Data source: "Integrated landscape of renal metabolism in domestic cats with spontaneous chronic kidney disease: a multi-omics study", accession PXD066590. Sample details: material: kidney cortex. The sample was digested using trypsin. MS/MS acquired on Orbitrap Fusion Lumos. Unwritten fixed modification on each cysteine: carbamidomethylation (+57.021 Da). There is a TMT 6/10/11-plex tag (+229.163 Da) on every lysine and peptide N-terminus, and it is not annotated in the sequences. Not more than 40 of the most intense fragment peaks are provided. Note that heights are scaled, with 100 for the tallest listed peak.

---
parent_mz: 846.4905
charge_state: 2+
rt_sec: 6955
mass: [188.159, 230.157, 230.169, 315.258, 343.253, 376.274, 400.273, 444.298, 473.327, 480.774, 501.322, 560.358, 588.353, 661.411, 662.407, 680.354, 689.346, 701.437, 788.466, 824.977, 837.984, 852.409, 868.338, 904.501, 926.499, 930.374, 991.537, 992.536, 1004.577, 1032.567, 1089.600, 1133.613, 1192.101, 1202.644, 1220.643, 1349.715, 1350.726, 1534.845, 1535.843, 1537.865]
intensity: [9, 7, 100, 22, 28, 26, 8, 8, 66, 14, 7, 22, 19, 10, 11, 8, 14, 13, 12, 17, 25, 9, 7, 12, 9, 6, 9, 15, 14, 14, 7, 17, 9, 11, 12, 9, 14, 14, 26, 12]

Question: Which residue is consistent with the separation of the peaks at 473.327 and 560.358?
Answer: With a residue mass of 87.032, serine (S) matches the gap of 87.031.

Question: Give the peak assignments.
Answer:
whole tag 230.169
a1 315.258
b1 343.253
y1 376.274
b2 444.298
y2 473.327
b3 501.322
y3 560.358
b4 588.353
y4 661.411
b5 701.437
b6 788.466
y6 904.501
y7 991.537
y11 1349.715
y11+i 1350.726

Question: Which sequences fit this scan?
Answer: LTGSLSGWTSPK (prob. 99%)